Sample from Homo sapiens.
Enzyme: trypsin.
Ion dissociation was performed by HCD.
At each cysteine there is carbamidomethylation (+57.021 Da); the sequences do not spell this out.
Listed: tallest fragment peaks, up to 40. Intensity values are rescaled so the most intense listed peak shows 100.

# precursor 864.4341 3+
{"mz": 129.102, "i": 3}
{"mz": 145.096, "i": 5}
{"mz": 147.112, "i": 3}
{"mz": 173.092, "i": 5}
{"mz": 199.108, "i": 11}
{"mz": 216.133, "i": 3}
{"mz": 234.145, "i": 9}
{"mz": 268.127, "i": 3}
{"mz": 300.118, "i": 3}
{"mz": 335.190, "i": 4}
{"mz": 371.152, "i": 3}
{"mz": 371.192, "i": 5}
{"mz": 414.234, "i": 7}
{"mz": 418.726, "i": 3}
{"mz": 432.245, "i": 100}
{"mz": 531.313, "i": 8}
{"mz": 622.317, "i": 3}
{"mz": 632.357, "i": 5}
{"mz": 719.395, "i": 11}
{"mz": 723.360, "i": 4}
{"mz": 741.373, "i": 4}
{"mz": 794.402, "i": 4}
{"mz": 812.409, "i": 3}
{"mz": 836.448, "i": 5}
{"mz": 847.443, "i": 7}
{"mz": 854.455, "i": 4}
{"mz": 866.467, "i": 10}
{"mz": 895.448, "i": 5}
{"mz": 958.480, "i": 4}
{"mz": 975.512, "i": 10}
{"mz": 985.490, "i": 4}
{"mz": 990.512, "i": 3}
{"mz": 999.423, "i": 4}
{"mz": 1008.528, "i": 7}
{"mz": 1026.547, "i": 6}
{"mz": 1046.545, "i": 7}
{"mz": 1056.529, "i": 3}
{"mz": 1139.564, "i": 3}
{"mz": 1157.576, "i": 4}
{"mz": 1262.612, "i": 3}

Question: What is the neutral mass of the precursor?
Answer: A neutral mass of 2590.280 Da follows from (m/z − 1.00728) × 3.

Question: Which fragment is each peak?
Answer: y1 at 147.112, y2 at 234.145, y3 at 335.190, y4 at 432.245, y5 at 531.313, y6 at 632.357, y7 at 719.395, y8 at 847.443, y9 at 975.512, y10 at 1046.545, y12 at 1262.612, b2 at 173.092, b4 at 371.192, b9 at 812.409, b11 at 1026.547, b12 at 1157.576, y1-H2O at 129.102, y2-H2O at 216.133, y4-H2O at 414.234, y9-NH3 at 958.480, b9-H2O at 794.402, b10-H2O at 895.448, b11-H2O at 1008.528, b12-H2O at 1139.564, a2 at 145.096, internal PT at 199.108

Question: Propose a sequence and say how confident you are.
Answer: {"TAPTPASSVTIMATDTAQQSTVPTSK": "99%"}

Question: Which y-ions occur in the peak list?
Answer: y1, y2, y3, y4, y5, y6, y7, y8, y9, y10 and y12.

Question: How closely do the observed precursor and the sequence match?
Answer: Computed m/z 864.4338, giving +0.3 ppm error.

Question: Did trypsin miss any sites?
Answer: No missed sites.

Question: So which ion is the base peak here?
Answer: At m/z 432.245 the ion is y4, which denotes the last 4 residues (PTSK), charge 1+.